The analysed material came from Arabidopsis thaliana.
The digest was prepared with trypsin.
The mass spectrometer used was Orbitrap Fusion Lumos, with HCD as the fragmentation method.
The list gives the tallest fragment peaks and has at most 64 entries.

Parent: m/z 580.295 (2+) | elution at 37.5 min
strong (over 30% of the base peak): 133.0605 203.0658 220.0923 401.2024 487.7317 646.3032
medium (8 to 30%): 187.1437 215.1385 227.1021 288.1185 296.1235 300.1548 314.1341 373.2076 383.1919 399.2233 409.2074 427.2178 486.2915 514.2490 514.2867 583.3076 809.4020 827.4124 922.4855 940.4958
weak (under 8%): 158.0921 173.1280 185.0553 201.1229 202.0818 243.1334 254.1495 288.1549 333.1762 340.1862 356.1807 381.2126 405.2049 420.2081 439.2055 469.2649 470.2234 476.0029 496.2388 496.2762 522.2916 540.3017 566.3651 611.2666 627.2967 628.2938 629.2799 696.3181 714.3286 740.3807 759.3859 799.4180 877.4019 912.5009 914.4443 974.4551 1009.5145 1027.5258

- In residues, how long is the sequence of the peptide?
  11 residues in total.

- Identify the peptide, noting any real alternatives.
  ITGELPESISN, very high, 99%

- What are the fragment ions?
  133.06: y1 | 173.13: int SI-CO | 187.14: a2 | 201.12: int SI | 202.08: y2-H2O | 203.07: y2-NH3 | 215.14: b2 | 220.09: y2 | 227.10: int PE | 243.13: int EL | 254.15: b3-H2O | 288.12: int TGE | 288.15: int SIS | 296.12: int PES-H2O | 300.15: int GEL | 314.13: int PES | 333.18: y3 | 340.19: int ELP | 373.21: a4 | 383.19: b4-H2O | 401.20: b4 | 420.21: y4 | 427.22: int LPES | 486.29: a5 | 496.28: b5-H2O | 514.25: int PESIS | 514.29: b5 | 628.29: y6-H2O | 629.28: y6-NH3 | 646.30: y6 | 740.38: b7 | 759.39: y7 | 799.42: a8 | 809.40: b8-H2O | 827.41: b8 | 912.50: a9 | 922.49: b9-H2O | 940.50: b9 | 1009.51: b10-H2O | 1027.53: b10

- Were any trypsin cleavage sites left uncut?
  No, none.